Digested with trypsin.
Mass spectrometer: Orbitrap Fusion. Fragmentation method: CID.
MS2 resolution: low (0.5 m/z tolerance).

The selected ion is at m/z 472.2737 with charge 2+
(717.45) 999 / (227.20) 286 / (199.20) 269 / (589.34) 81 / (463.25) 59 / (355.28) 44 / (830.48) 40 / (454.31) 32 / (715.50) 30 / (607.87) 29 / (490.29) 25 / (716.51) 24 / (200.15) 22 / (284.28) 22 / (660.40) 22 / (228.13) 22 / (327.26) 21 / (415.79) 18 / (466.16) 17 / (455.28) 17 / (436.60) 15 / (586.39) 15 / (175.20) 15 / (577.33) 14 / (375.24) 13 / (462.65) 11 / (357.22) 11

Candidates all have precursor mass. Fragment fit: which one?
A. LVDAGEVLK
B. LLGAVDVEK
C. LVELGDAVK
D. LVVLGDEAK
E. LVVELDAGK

(B)
Matched ions (b and y): 2 for A, 11 for B, 3 for C, 3 for D and 2 for E.

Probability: 99%
Peak assignments: 199.20 a2+; 227.20 b2+; 284.28 b3+; 327.26 a4+; 355.28 b4+; 375.24 y3+; 454.31 b5+; 463.25 precursor-H2O++; 490.29 y4+; 589.34 y5+; 660.40 y6+; 717.45 y7+; 830.48 y8+